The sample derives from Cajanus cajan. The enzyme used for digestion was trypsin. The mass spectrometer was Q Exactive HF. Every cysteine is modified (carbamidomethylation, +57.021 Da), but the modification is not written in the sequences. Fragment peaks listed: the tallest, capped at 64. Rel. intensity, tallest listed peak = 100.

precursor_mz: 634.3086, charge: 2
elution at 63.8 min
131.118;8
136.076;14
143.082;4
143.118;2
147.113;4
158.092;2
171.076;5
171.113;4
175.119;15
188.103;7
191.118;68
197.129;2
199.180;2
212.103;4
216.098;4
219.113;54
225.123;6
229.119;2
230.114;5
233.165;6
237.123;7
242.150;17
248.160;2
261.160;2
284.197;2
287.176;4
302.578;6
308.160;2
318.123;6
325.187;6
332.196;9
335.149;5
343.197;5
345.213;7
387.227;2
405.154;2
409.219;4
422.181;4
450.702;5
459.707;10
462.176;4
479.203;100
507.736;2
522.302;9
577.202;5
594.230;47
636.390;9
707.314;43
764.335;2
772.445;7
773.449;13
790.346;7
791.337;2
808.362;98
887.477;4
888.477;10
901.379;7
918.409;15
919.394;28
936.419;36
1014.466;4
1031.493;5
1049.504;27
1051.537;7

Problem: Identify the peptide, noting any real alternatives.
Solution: AFLQTLDGSCR
Probability: 99%

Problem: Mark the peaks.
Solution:
158.092  y(1)-17
175.119  y(1)
191.118  a(2)
212.103  int(QT-18)
219.113  b(2)
229.119  int(LD)
230.114  int(QT)
233.165  int(FL-28)
242.150  int(LQ)
261.160  int(FL)
318.123  y(2)-17
325.187  int(LQT-18)
332.196  b(3)
335.149  y(2)
343.197  int(LQT)
405.154  y(3)-17
422.181  y(3)
459.707  y(8)-18^2
462.176  y(4)-17
479.203  y(4)
577.202  y(5)-17
594.230  y(5)
707.314  y(6)
790.346  y(7)-18
791.337  y(7)-17
808.362  y(7)
918.409  y(8)-18
919.394  y(8)-17
936.419  y(8)
1031.493  y(9)-18
1049.504  y(9)

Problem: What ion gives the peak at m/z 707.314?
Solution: m/z 707.314 is assigned as y(6), that is, the last 6 residues (LDGSCR), charge 1+.

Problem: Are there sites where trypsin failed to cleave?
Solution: Zero.

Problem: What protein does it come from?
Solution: Porphobilinogen deaminase, chloroplastic (KK1_025388, A0A151SCZ0), residues 281 to 291.